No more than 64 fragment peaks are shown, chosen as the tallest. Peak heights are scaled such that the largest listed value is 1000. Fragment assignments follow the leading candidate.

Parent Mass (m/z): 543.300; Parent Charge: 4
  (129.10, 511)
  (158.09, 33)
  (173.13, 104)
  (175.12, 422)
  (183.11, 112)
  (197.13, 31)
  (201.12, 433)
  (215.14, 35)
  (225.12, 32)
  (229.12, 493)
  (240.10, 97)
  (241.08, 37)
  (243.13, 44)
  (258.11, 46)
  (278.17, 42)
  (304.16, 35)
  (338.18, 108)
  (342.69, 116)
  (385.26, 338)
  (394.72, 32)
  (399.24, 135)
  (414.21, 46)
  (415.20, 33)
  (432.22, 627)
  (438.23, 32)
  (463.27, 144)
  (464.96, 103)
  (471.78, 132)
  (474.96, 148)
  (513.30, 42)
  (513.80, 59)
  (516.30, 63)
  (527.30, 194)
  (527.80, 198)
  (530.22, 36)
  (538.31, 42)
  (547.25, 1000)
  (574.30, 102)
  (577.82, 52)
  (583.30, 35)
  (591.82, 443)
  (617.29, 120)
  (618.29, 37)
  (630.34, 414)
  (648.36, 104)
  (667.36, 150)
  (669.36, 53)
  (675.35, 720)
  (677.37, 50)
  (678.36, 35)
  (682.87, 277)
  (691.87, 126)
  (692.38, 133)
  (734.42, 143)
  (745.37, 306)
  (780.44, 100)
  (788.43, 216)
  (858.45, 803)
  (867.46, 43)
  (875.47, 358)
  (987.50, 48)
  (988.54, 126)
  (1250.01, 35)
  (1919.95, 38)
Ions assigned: 175.12 = y1 +R, 304.16 = y2 +E, 432.22 = y3 +Q, 547.25 = y4 +D, 675.35 = y5 +K, 338.18 = y5^2, 788.43 = y6 +L, 394.72 = y6^2, 875.47 = y7 +S, 438.23 = y7^2, 988.54 = y8 +L, 278.17 = b4^2, 342.69 = b5^2 +E, 399.24 = b6^2 +L, 463.27 = b7^2 +Q, 527.30 = b8^2 +Q, 591.82 = b9^2 +E, 648.36 = b10^2 +L, 691.87 = b11^2 +S, 158.09 = y1-NH3, 414.21 = y3-H2O, 415.20 = y3-NH3, 530.22 = y4-NH3, 678.36 = y11-H2O^2, 538.31 = b4-NH3, 667.36 = b5-NH3, 780.44 = b6-NH3, 583.30 = b9-NH3^2, 682.87 = b11-H2O^2, 173.13 = int LS-CO, 183.11 = int LS-H2O, 201.12 = int LS, 215.14 = int LE-CO, 225.12 = int LE-H2O, 240.10 = int QE-H2O, 243.13 = int LE, 258.11 = int QE, 527.80 = b8^2 isotope, 692.38 = b11^2 isotope
Possible peptides: {"RRLEELQQELSLKDQER": "90%"}
Modified residues: none
Formula: C90H156N30O32
Explained intensity: 63%
Taxon: Homo sapiens
Residues whose order the peaks leave open: R1-E4

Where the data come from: Sample from Homo sapiens. Peptides were generated by digestion with trypsin. Fragmented using HCD.